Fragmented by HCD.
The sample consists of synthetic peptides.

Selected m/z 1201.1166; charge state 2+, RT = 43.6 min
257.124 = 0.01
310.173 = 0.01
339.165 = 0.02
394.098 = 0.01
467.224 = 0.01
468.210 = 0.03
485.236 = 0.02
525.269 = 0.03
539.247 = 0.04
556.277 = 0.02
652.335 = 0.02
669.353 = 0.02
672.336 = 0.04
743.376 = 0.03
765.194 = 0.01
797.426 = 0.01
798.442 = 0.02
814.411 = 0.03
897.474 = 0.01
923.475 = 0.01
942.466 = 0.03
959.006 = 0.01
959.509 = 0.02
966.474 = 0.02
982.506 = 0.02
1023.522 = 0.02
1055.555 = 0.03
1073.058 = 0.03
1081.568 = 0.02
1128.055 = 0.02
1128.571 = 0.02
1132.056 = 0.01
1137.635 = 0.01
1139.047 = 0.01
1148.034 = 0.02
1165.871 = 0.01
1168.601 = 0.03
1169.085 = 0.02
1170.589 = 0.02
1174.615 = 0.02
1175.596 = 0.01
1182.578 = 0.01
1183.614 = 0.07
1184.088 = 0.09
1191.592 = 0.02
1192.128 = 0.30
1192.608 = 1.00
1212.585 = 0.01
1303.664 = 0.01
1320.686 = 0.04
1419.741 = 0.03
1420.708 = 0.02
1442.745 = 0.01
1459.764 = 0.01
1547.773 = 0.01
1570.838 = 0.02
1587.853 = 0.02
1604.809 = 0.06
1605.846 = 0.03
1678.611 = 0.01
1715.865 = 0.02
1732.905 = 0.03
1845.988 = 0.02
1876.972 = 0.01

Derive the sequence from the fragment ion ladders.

The precursor's neutral mass is 2400.219 Da, given m/z 1201.1166 and charge 2+.

y ladder (C-terminus first), start = water + proton (19.018):
y2 310.173: +291.155 = possibly K + Y
y4 525.269: +215.096 = possibly N + T, or Q + S
y5 672.336: +147.067 = F
y6 743.376: +71.040 = A
y7 814.411: +71.035 = A
y8 942.466: +128.055 = Q
y9 1055.555: +113.089 = L/I
y10 1192.608: +137.053 = H
y11 1320.686: +128.078 = Q
y12 1419.741: +99.055 = V
y14 1604.809: +185.068 = possibly A + N, or G + Q
From the last y ion to the whole peptide (MH+): 796.42 = an unassigned stretch

b ions, from the N-terminus, starting at a proton (1.007):
b2 257.124: +256.117 = maybe Q + Q
b4 485.236: +228.112 = possibly D + L/I, or E + V, or M + P
b5 556.277: +71.041 = A
b6 669.353: +113.076 = L/I
b7 797.426: +128.073 = Q
b9 982.506: +185.080 = possibly A + N, or G + Q
b10 1081.568: +99.062 = V
b 1459.764: +378.196 = an unassigned stretch
b 1876.972: +417.208 = an unassigned stretch

These singly charged ions give only part of the sequence: <256.117><228.112>ALQ<185.080>VQHLQAAF<215.096><291.155>. Read L as L or I.

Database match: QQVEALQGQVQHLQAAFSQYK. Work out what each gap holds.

QQ weighs 256.117, for the gap of 256.117.
VE weighs 228.111, for the gap of 228.112.
GQ weighs 185.080, for the gap of 185.080.
SQ weighs 215.091, for the gap of 215.096.
YK weighs 291.158, for the gap of 291.155.
Whole peptide: calculated 2400.219 Da, measured 2400.219.

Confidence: confident, 99%
Ions assigned:
| m/z | ion |
|---|---|
| 257.124 | b2 |
| 310.173 | y2 |
| 339.165 | b3-NH3 |
| 467.224 | b4-H2O |
| 468.210 | b4-NH3 |
| 485.236 | b4 |
| 525.269 | y4 |
| 539.247 | b5-NH3 |
| 556.277 | b5 |
| 652.335 | b6-NH3 |
| 669.353 | b6 |
| 672.336 | y5 |
| 743.376 | y6 |
| 797.426 | b7 |
| 814.411 | y7 |
| 923.475 | y16^2+ |
| 942.466 | y8 |
| 959.006 | y17^2+ |
| 959.509 | y17^2+ isotope |
| 982.506 | b9 |
| 1023.522 | y18^2+ |
| 1055.555 | y9 |
| 1073.058 | y19^2+ |
| 1081.568 | b10 |
| 1128.055 | b20^2+ |
| 1128.571 | y20-NH3^2+ |
| 1174.615 | y10-H2O |
| 1175.596 | y10-NH3 |
| 1191.592 | b11-H2O |
| 1192.128 | precursor-H2O^2+ |
| 1192.608 | y10 |
| 1303.664 | y11-NH3 |
| 1320.686 | y11 |
| 1419.741 | y12 |
| 1442.745 | b13-NH3 |
| 1459.764 | b13 |
| 1547.773 | y13 |
| 1587.853 | b14 |
| 1604.809 | y14 |
| 1715.865 | y15-NH3 |
| 1732.905 | y15 |
| 1845.988 | y16 |
| 1876.972 | b17 |